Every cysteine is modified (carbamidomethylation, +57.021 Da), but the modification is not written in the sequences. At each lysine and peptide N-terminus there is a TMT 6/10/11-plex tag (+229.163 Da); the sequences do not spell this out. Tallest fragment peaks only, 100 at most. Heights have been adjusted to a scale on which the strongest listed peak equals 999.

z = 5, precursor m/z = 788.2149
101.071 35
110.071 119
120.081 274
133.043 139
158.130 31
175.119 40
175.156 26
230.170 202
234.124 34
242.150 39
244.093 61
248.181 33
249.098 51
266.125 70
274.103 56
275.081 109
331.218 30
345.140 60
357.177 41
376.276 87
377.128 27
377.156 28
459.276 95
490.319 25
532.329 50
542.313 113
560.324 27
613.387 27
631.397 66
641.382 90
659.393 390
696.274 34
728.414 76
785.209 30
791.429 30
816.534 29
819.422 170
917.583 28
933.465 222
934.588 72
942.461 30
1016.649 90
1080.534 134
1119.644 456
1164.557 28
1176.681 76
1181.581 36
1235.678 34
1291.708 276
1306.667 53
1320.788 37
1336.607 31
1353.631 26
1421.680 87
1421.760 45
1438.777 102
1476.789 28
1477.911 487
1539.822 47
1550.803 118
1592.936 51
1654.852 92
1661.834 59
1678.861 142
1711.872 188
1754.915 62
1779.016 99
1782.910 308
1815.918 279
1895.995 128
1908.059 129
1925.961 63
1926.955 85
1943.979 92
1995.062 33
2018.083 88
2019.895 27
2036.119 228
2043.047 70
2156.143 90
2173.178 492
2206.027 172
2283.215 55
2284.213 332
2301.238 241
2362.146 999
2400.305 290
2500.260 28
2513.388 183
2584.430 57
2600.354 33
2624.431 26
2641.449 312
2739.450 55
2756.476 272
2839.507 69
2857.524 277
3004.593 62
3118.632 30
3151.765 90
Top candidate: TQTVCNFTDGALVQHQEWDGKESTITRK, probability 99%
Molecular formula: C162[13C]12H277N44[15N]3O54S | Calculated mass: 3936.0408 Da | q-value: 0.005 | Precursor neutral mass: 3936.038 Da | Order not fixed by the main ion series: G20-E22, S23-R27
Fragment assignments: 376.276 -> y1+ +K, 934.588 -> y6+, 1477.911 -> y9+ +GKE, 1592.936 -> y10+ +D, 1779.016 -> y11+ +W, 1908.059 -> y12+ +E, 2036.119 -> y13+ +Q, 2173.178 -> y14+ +H, 2301.238 -> y15+ +Q, 2400.305 -> y16+ +V, 2513.388 -> y17+ +L, 2584.430 -> y18+ +A, 2641.449 -> y19+ +G, 2756.476 -> y20+ +D, 2857.524 -> y21+ +T, 3004.593 -> y22+ +F, 3118.632 -> y23+ +N, 331.218 -> b1+ +T, 459.276 -> b2+ +Q, 560.324 -> b3+ +T, 659.393 -> b4+ +V, 819.422 -> b5+ +C, 933.465 -> b6+ +N, 1080.534 -> b7+ +F, 1181.581 -> b8+ +T, 1353.631 -> b10+ +DG, 2156.143 -> y14-NH3+, 2283.215 -> y15-H2O+, 2284.213 -> y15-NH3+, 2624.431 -> y19-NH3+, 2739.450 -> y20-NH3+, 2839.507 -> y21-H2O+, 1550.803 -> y23-H2O++, 542.313 -> b3-H2O+, 641.382 -> b4-H2O+, 1164.557 -> b8-NH3+, 1336.607 -> b10-NH3+, 942.461 -> b15-H2O++, 631.397 -> a4+, 791.429 -> a5+, 242.150 -> int GAL, 244.093 -> int DGA, 266.125 -> int QH, 274.103 -> int TDG, 275.081 -> int CN, 345.140 -> int TDGA, 357.177 -> int DGAL, 101.071 -> imm(Q), 110.071 -> imm(H), 120.081 -> imm(F), 133.043 -> imm(C(cam)), 230.170 -> intact tag

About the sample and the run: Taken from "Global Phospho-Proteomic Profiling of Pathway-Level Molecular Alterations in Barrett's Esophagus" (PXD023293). The sample derives from Homo sapiens. Protease for the digest: trypsin. Note that the instrument was Q Exactive HF-X. The software merged each recognised isotope cluster into one peak at charge 1.